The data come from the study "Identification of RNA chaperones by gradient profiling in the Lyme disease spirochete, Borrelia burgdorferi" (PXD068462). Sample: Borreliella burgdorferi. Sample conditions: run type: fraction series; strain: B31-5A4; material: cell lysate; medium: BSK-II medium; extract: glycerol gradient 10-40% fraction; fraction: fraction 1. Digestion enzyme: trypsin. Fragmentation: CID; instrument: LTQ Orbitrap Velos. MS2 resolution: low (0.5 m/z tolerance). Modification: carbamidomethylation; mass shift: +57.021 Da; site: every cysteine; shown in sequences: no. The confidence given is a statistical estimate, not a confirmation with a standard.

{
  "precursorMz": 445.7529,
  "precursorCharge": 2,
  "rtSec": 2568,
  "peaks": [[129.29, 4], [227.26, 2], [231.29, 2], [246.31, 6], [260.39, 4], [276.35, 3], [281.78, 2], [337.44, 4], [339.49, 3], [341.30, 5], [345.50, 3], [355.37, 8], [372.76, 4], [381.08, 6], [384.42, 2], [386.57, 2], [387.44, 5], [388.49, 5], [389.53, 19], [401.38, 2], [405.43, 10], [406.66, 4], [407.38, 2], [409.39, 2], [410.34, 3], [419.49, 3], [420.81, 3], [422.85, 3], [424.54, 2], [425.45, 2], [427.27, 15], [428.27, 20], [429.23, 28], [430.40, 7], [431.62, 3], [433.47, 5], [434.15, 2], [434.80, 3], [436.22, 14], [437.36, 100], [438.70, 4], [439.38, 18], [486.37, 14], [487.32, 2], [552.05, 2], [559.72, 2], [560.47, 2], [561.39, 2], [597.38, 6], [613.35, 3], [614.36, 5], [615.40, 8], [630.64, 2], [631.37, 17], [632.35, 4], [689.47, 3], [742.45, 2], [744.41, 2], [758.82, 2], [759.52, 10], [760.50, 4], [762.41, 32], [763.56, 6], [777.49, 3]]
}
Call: KFIPEEK, 70% or other, 30%
Observed mass: 889.491 Da
Marked peaks: 762.41 y6+, 486.37 b4+, 405.43 y3+, 763.56 y6+ iso1, 487.32 b4+ iso1